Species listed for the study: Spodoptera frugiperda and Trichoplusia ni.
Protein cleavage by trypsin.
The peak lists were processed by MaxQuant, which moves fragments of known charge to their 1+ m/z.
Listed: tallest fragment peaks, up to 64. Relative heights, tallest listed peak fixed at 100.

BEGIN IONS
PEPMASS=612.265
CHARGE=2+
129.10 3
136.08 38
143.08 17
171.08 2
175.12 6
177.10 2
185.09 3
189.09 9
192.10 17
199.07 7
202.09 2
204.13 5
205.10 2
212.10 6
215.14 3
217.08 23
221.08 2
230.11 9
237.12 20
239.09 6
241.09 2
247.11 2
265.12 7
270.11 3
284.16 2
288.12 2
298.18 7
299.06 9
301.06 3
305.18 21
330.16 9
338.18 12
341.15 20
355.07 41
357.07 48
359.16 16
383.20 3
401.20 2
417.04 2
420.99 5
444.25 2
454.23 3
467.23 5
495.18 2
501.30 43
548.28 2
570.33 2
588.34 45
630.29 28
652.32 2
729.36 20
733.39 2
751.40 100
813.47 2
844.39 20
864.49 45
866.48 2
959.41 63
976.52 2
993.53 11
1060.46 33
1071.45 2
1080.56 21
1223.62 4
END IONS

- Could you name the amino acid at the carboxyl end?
  R = arginine.

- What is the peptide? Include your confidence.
  YTDDVYEYR (0.99)

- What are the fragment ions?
  y7 at 959.41; imm. Y at 136.08; y8 at 1060.46; y4 at 630.29; y5 at 729.36; a2 at 237.12; y6 at 844.39; y2 at 338.18; b2 at 265.12; y1 at 175.12; y3 at 467.23; b2-H2O at 247.11; b4 at 495.18

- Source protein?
  Cyclin-dependent kinases regulatory subunit (LOC118277798, A0A2H1VH89, Spodoptera frugiperda), residues 12 to 20 (shared; other genes: 1).

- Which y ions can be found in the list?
  y1, y2, y3, y4, y5, y6, y7 and y8.

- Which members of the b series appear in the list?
  b2 and b4.

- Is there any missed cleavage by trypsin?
  There are none.